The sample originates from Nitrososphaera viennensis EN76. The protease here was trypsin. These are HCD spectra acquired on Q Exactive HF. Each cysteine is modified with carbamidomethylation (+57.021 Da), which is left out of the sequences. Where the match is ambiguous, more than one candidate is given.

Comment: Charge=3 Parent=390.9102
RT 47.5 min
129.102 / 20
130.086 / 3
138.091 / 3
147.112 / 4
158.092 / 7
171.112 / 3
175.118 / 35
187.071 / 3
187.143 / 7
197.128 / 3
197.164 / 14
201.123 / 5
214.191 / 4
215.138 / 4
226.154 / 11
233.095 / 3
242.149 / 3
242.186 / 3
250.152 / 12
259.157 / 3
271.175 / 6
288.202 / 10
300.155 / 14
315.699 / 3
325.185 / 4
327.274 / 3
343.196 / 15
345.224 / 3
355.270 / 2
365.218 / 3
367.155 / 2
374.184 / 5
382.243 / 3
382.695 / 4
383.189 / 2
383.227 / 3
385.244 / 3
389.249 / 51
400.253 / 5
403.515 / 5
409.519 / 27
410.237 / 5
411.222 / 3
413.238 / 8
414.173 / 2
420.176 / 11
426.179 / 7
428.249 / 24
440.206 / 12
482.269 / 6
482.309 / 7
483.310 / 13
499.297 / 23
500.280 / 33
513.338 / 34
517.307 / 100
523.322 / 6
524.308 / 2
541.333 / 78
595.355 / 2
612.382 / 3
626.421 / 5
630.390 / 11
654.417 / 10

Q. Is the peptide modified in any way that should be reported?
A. No, there is none to report.

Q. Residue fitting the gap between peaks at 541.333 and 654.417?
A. A residue mass of 113.084, that of leucine or isoleucine (L/I), matches the observed gap of 113.084.

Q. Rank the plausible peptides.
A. KIGEIIQTLR
Probability correct: 0.99

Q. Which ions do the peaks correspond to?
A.
517.307: y4
541.333: b5
389.249: y3
175.118: y1
513.338: a5
500.280: y4-NH3
428.249: b4
499.297: y4-H2O
343.196: int IQT
300.155: int IGE
250.152: y4-H2O++
630.390: y5
654.417: b6
288.202: y2
413.238: int IGEI
158.092: y1-NH3
187.143: int TL-CO
523.322: b5-H2O
400.253: a4
410.237: b4-H2O
626.421: a6
214.191: a2
215.138: int TL
325.185: int IQT-H2O
612.382: y5-H2O
171.112: int IG
242.186: b2
383.227: b7-NH3++
259.157: y4++
315.699: y5++
411.222: b4-NH3
187.071: int GE
197.128: int TL-H2O
242.149: int IQ
524.308: b5-NH3

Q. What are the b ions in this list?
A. b2, b4, b5 and b6.